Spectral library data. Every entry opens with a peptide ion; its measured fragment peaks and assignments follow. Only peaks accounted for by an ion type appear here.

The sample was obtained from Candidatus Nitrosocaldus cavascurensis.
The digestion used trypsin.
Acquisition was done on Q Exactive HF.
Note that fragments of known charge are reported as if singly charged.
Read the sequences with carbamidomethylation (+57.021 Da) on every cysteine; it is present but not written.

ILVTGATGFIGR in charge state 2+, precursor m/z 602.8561
[86.097,100] (immonium L/I)
[120.081,27] (immonium F)
[173.128,8] (int(VT-28))
[175.119,7] (y1)
[199.180,45] (a2)
[201.123,10] (int(VT))
[227.175,54] (b2)
[232.140,6] (y2)
[258.145,9] (int(VTG))
[261.155,11] (int(FI))
[549.313,10] (y5)
[650.361,15] (y6)
[721.399,8] (y7)
[778.420,41] (y8)
[879.467,71] (y9)
[978.535,56] (y10)
Est. probability: 0.99

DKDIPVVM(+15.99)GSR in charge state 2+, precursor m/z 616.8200
[86.097,4] (immonium L/I)
[175.119,5] (y1)
[226.118,13] (b2-18)
[244.129,13] (b2)
[341.145,14] (b3-18)
[342.130,3] (b3-17)
[359.155,39] (b3)
[444.244,14] (a4)
[454.229,3] (b4-18)
[455.209,3] (b4-17)
[472.239,20] (b4)
[565.275,2] (y5)
[664.343,3] (y6)
[697.397,68] (y7-64)
[761.396,100] (y7)
[810.483,7] (y8-64)
[874.479,8] (y8)
[925.509,13] (y9-64)
[989.506,17] (y9)
Est. probability: 0.99